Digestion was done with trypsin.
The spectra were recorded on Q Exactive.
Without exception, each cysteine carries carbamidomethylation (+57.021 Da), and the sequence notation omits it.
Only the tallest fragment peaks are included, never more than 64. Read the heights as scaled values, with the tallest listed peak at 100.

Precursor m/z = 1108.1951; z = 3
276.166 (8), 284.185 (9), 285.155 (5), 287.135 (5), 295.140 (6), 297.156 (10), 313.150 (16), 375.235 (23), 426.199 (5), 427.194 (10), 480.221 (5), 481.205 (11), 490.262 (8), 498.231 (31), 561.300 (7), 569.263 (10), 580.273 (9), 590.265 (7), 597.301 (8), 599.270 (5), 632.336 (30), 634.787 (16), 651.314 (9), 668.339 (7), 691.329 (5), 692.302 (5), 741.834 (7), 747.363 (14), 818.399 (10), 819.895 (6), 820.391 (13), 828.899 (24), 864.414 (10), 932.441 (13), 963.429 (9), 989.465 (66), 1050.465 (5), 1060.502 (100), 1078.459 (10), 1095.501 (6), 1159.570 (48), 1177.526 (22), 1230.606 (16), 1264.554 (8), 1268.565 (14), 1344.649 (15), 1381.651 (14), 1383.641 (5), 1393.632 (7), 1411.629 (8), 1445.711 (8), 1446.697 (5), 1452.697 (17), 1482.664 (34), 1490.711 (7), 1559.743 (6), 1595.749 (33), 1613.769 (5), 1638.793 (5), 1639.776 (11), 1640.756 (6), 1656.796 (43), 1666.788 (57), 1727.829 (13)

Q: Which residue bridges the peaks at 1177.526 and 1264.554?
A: The spacing of 87.028 matches serine (S), whose residue mass is 87.032.

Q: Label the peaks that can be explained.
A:
276.166	y2
375.235	y3
490.262	y4
561.300	y5
632.336	y6
747.363	y7
818.399	y8
932.441	y9
989.465	y10
1060.502	y11
1159.570	y12
1230.606	y13
1344.649	y14
1559.743	y16
1656.796	y17
828.899	y17^2+
1727.829	y18
864.414	y18^2+
1078.459	b9
1177.526	b10
1264.554	b11
1411.629	b12
1482.664	b13
741.834	b13^2+
1595.749	b14
1666.788	b15
1381.651	b27^2+
1638.793	y17-18
1639.776	y17-17
819.895	y17-18^2+
820.391	y17-17^2+
1050.465	a9
1383.641	a12
285.155	internal NAV
287.135	internal TNA
295.140	internal PNT-18
297.156	internal PAQ
313.150	internal PNT
426.199	internal PAQE
427.194	internal PNTN
498.231	internal PNTNA
597.301	internal PNTNAV

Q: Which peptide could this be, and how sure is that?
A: DVPAQEWDHVSFAIAPNTNAVAGNADAADVTR (confident)

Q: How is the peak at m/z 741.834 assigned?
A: mz=741.834; ion=b13^2+; description=the first 13 residues (DVPAQEWDHVSFA), charge 2+

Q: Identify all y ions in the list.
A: y2, y3, y4, y5, y6, y7, y8, y9, y10, y11, y12, y13, y14, y16, y17 and y18.

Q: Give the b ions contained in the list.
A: b9, b10, b11, b12, b13, b14, b15 and b27.